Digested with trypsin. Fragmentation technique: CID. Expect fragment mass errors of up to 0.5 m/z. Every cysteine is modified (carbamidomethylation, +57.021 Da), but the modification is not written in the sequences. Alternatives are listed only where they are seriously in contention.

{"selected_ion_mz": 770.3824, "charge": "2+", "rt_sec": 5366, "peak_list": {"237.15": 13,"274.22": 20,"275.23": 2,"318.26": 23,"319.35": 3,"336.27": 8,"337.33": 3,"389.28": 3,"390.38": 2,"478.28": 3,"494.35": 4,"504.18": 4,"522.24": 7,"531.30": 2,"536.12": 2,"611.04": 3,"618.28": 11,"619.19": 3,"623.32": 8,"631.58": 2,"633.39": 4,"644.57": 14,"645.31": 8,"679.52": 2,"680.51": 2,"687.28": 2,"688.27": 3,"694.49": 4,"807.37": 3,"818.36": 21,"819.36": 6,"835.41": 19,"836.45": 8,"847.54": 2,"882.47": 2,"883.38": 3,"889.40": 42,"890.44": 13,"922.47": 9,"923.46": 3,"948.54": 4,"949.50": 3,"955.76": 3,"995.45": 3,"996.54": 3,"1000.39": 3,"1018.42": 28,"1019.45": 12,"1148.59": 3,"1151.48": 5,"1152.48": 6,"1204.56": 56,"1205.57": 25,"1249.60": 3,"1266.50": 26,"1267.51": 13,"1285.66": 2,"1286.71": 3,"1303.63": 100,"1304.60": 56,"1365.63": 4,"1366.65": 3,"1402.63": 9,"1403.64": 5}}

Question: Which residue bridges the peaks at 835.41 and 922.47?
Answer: The distance between the peaks is 87.06, which fits the residue mass of serine (S), 87.03.

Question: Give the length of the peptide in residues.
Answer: 13 residues in total.

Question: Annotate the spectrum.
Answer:
  237.15 b2
  274.22 y2
  318.26 b3-H2O
  336.27 b3
  389.28 y3
  494.35 a4
  522.24 b4
  618.28 y5
  619.19 y5 iso1
  623.32 a5
  633.39 b5-H2O
  687.28 y6-H2O
  688.27 y6-NH3
  818.36 y7
  819.36 y7 iso1
  835.41 b7
  836.45 b7 iso1
  889.40 y8
  890.44 y8 iso1
  922.47 b8
  923.46 b8 iso1
  1000.39 y9-H2O
  1018.42 y9
  1151.48 b10
  1204.56 y10
  1205.57 y10 iso1
  1249.60 b11-NH3
  1266.50 b11
  1267.51 b11 iso1
  1285.66 y11-H2O
  1303.63 y11
  1304.60 y11 iso1
  1365.63 b12
  1366.65 b12 iso1
  1402.63 y12
  1403.64 y12 iso1

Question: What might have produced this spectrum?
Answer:
1) HVVWEALSNDDVR	confident